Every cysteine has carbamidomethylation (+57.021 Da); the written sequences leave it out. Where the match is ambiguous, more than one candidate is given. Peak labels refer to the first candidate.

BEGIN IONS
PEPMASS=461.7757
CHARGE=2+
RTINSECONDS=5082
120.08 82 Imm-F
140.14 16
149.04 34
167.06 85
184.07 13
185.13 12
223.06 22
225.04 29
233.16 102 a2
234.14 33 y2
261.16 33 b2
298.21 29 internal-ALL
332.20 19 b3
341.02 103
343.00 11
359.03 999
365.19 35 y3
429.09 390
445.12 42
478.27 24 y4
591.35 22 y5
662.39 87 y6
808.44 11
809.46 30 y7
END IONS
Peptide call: LFALLMSK
Posterior probability: 99%
Theoretical neutral mass: 921.5358 Da; Precursor mass error: +1.2 ppm; Cleavages seen: 6 of 7; Taxon: Phaffia rhodozyma; Order taken from the database: S7-K8

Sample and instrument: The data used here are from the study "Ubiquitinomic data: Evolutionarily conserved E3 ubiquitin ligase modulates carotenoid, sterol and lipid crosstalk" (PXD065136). The sample was sourced from Phaffia rhodozyma. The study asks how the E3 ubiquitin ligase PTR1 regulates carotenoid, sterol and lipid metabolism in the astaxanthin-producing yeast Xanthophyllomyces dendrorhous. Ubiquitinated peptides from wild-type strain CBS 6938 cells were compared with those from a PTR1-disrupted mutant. The sample was digested using trypsin. Acquisition: HCD on Q Exactive HF-X.